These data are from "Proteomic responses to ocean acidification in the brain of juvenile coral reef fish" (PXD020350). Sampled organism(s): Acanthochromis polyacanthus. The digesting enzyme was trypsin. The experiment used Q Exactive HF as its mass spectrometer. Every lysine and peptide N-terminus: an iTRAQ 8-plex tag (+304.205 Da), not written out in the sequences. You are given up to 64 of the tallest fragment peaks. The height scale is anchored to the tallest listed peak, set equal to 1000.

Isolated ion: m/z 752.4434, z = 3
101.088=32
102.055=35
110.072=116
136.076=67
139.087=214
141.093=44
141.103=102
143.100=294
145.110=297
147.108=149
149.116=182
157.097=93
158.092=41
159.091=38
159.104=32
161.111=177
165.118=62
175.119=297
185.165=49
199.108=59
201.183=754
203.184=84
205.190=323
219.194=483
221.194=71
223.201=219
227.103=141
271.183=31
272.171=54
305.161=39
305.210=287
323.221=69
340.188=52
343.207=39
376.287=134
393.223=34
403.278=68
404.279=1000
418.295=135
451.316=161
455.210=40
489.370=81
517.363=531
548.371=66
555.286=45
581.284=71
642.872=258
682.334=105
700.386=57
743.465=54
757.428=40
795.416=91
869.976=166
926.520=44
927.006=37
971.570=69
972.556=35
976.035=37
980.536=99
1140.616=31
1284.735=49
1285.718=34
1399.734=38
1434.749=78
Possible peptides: {"VIPELN[+0.9840]GKLTGMAFR": 0.99}
Modifications: deamidation on N6
Elemental formula: C88[13C]14H171N25[15N]2O27S
Calculated mass: 2254.2969 Da
Precursor mass error: +5.1 ppm
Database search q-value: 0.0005
Residues the ladder does not order: P3-E4, G7-K8, G11-M12, A13-F14
Marked peaks: [(102.06, "immonium E"), (158.09, "y1-NH3"), (175.12, "y1"), (305.16, "y2-NH3"), (305.21, "intact tag"), (340.19, "int. IPE"), (376.29, "a1"), (393.22, "y3"), (404.28, "b1"), (455.21, "int. PELN[+0.9840]"), (489.37, "a2"), (517.36, "b2"), (581.28, "y5"), (642.87, "y9^2"), (682.33, "y6"), (700.39, "y10^2"), (743.47, "b4"), (795.42, "y7"), (869.98, "y13^2"), (926.52, "y14^2"), (971.57, "b6"), (1284.74, "y9")]